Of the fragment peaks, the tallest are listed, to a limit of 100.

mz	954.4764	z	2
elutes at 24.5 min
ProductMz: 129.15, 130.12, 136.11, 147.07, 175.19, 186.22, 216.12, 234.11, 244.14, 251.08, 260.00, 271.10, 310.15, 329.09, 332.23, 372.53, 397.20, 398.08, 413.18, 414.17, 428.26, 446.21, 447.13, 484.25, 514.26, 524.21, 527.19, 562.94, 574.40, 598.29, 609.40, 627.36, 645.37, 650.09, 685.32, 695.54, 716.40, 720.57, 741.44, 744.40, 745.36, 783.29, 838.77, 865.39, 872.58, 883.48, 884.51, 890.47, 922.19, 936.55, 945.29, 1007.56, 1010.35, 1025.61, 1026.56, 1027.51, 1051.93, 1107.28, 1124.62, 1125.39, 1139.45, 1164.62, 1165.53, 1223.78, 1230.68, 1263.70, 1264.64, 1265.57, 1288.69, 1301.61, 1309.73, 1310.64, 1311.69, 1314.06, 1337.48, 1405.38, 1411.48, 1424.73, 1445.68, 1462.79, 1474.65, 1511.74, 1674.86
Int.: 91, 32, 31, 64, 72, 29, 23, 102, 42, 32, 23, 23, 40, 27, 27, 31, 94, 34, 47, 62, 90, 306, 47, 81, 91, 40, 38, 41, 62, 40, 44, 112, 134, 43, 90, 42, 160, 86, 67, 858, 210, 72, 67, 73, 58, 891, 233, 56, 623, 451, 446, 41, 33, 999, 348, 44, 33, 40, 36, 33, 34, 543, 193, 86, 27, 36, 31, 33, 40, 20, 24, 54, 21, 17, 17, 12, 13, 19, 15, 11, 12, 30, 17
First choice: RSSDQAVPAIPTSNSYSK
Assignment confidence: firm, 99%
Alternative assignments: none close
Mods: none
Molecular formula: C80H130N24O30
Monoisotopic mass: 1906.9385 Da
Precursor mass error: -0.1 ppm
Intensity explained: 70%
Backbone bonds with an ion: 11 of 17
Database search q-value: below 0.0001
Source protein: Serine/threonine-protein kinase MARK2 (Mark2, Q05512)
Organism: Mus musculus
Order not fixed by the main ion series: R1-S2, S3-D4, Q5-A6, P8-I10, P11-T12
Labelled peaks: 147.07 is y1+; 234.11 is y2+; 397.20 is y3+; 484.25 is y4+; 598.29 is y5+; 685.32 is y6+; 883.48 is y8+; 1164.62 is y11+; 1263.70 is y12+; 1462.79 is y14+; 244.14 is b2+; 446.21 is b4+; 645.37 is b6+; 744.40 is b7+; 1025.61 is b10+; 1223.78 is b12+; 1310.64 is b13+; 1424.73 is b14+; 1511.74 is b15+; 1674.86 is b16+; 865.39 is y8-H2O+; 428.26 is b4-H2O+; 627.36 is b6-H2O+; 1007.56 is b10-H2O+; 716.40 is a7+; 129.15 is a1+ or y1-H2O+; 945.29 is p-H2O++; 136.11 is imm(Y); 398.08 is y3+ 13C; 447.13 is b4+ 13C; 745.36 is b7+ 13C; 884.51 is y8+ 13C; 1026.56 is b10+ 13C; 1165.53 is y11+ 13C; 1264.64 is y12+ 13C; 1311.69 is b13+ 13C

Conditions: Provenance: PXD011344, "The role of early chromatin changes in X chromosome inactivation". Species: Mus musculus. Nuclear extracts, anti-FLAG M2 magnetic bead IP, on-bead trypsin/LysC digestion, C18 StageTip desalting; nano-LC on 50 cm C18 column, 100 min gradient, Orbitrap Fusion with HCD fragmentation and ion trap MS2; label-free quantification. The sample: strain: TX1072 female embryonic stem cell line or derived clone; material: embryonic stem cell nuclear extract; extract: anti-FLAG immunoprecipitation, on-bead digest. Protein cleavage by trypsin. Tandem mass spectra were obtained on Orbitrap Fusion by means of HCD fragmentation. Fragment masses are of low resolution, good to about 0.5 m/z.